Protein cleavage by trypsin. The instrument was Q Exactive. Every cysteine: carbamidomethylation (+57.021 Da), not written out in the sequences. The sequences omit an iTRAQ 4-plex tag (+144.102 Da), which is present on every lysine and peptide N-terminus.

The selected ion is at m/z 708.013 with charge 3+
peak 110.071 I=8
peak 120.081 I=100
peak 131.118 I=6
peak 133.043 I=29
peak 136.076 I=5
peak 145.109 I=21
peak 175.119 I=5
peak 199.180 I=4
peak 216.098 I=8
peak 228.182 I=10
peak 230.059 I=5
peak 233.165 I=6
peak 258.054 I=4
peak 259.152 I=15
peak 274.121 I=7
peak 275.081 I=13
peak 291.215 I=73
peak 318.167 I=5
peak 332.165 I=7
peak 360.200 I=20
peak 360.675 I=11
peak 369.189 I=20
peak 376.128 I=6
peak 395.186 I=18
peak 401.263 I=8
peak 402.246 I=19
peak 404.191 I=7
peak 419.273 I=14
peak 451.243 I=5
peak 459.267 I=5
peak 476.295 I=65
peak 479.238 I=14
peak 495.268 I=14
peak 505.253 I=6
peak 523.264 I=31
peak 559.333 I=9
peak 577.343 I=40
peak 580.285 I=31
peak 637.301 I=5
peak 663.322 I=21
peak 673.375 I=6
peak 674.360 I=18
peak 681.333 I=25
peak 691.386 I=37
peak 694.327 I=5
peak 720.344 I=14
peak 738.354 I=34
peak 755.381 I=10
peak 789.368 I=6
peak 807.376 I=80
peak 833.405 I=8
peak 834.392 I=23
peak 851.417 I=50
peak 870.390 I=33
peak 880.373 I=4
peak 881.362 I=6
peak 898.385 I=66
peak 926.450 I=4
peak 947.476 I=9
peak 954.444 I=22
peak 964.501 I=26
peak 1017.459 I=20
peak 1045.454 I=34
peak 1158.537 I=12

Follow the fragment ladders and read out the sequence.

The neutral mass calculated from the precursor m/z 708.013 and charge 3+ is 2121.017 Da.

y series, read from the C-terminus, beginning at water plus a proton (19.018):
y1 291.215: +272.197 = K(+144.10)
y2 419.273: +128.058 = Q
y3 476.295: +57.022 = G
y4 577.343: +101.048 = T
y5 691.386: +114.043 = N
y6 851.417: +160.031 = C(+57.02)
y7 964.501: +113.084 = L/I
Delta (MH+ - last y): 1157.52 = a gap (residues unknown)

Start at 1.007 (a proton) and follow the b series from the N-terminus:
b1 259.152: +258.145 = N with the terminal +144.10
b2 360.200: +101.048 = T
b3 523.264: +163.064 = Y
b4 580.285: +57.021 = G
b5 681.333: +101.048 = T
b6 738.354: +57.021 = G
b7 898.385: +160.031 = C(+57.02)
b8 1045.454: +147.069 = F
b9 1158.537: +113.083 = L/I

The sequence assigned to this spectrum is NTYGTGCFLLCNTGQK, and its computed mass is 2121.023 Da. The ladders do not distinguish L from I.

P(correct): 99%
Fragment matches: {"y1": 291.215, "y2": 419.273, "y3": 476.295, "y4": 577.343, "y5": 691.386, "y6": 851.417, "y7": 964.501, "b1": 259.152, "b2": 360.200, "b3": 523.264, "b4": 580.285, "b5": 681.333, "b6": 738.354, "b7": 898.385, "b8": 1045.454, "b9": 1158.537, "y2-H2O": 401.263, "y2-NH3": 402.246, "y3-NH3": 459.267, "y4-H2O": 559.333, "y5-H2O": 673.375, "y5-NH3": 674.360, "y6-H2O": 833.405, "y6-NH3": 834.392, "y7-NH3": 947.476, "b3-H2O": 505.253, "b5-H2O": 663.322, "b6-H2O": 720.344, "b7-H2O": 880.373, "b7-NH3": 881.362, "a3": 495.268, "a7": 870.390, "a8": 1017.459, "internal-NT": 216.098, "internal-LC": 274.121, "internal-CN": 275.081, "internal-CNT": 376.128, "immonium F": 120.081, "immonium C(cam)": 133.043, "immonium Y": 136.076, "intact tag": 145.109}